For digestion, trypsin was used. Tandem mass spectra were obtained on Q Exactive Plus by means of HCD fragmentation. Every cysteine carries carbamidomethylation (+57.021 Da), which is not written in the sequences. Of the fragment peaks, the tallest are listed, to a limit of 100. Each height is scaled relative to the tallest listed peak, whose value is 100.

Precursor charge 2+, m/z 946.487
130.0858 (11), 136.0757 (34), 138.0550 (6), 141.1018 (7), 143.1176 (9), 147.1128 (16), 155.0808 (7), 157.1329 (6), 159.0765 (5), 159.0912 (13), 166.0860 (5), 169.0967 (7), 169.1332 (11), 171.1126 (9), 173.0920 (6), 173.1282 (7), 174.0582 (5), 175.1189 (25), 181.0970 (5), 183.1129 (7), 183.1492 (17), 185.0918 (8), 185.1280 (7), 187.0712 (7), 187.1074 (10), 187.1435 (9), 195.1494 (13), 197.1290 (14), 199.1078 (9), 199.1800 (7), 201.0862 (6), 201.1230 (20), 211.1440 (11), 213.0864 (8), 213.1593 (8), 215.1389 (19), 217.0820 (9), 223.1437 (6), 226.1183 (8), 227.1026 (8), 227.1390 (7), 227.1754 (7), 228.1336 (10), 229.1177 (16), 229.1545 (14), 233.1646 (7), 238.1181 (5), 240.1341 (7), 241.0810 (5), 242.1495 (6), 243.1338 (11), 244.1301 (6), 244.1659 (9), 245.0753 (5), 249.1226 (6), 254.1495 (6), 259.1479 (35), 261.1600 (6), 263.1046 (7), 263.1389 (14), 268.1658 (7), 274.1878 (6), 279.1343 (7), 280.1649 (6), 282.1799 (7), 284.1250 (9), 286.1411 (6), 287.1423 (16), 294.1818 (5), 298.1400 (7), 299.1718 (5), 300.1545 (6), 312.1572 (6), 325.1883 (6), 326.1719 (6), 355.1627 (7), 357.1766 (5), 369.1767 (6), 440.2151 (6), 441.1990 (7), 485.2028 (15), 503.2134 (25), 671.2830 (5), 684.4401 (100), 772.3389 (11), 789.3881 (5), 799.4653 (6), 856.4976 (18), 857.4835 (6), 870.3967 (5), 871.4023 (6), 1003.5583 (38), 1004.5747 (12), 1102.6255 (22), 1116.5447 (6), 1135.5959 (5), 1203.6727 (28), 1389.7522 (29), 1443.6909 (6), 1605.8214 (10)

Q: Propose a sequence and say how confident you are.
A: (+26)-M(ox)LDTWTVFGDPSLLVR
Confidence in the match: 0.90

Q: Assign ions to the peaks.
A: y6 684.4401, y9 1003.5583, a2 259.1479, y12 1389.7522, y11 1203.6727, b4 503.2134, y1 175.1189, y10 1102.6255, b2 287.1423, b4-H2O 485.2028, imm W 159.0912, b6-H2O 772.3389, y14 1605.8214, y2 274.1878, b2-CH4SO 223.1437, y7 799.4653, b7-H2O 871.4023, b5-H2O 671.2830, b1 174.0582

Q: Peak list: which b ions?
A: b1, b2 and b4.

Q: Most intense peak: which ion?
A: The peak at m/z 684.4401 belongs to y6, i.e. the last 6 residues (PSLLVR), charge 1+.

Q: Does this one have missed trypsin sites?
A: Zero missed sites.